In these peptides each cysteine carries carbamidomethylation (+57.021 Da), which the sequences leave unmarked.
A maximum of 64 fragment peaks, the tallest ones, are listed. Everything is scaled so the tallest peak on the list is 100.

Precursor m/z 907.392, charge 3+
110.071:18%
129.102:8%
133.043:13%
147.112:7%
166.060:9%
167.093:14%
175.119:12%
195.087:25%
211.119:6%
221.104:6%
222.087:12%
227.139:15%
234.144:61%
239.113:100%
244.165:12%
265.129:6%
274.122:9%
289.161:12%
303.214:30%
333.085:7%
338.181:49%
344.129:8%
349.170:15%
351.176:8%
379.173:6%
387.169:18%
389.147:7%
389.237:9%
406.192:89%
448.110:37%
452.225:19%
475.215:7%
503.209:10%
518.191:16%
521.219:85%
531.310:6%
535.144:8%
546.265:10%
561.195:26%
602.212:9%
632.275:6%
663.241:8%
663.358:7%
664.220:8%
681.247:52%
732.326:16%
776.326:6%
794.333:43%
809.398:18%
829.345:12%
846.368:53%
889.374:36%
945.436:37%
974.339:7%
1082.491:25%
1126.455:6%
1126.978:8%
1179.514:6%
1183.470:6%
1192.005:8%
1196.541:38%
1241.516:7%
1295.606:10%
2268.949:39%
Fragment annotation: 110.071: H immonium, 175.119: y1, 211.119: a2, 221.104: b2-H2O, 239.113: b2, 289.161: y2, 338.181: b3, 344.129: internal PMD, 351.176: internal HVN, 452.225: b4, 546.265: y4, 602.212: internal PMDEE, 732.326: y6, 829.345: y7-NH3, 846.368: y7, 945.436: y8, 1082.491: y9, 1126.455: y19-NH3++, 1179.514: y10-NH3, 1183.470: y20-NH3++, 1192.005: y20++, 1196.541: y10, 1295.606: y11, 2268.949: y19
Putative peptide: THVNPMDEEENEVNHVNGEQENR
Chance of being right: 0.99
Elemental formula: C108H166N36O45S
Calculated monoisotopic mass: 2719.1528 Da
Bonds covered: 12 of 22
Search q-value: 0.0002
Precursor neutral mass: 2719.154 Da
Residues the ladder does not order: T1-H2, P5-E12, G18-E19, Q20-E21

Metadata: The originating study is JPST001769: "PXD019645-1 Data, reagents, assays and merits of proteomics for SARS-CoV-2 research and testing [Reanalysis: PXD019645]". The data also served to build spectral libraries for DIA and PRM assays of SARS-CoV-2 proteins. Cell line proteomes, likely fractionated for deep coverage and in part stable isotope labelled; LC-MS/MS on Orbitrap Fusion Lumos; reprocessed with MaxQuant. For digestion, trypsin was used. Acquisition was done on Orbitrap Fusion Lumos.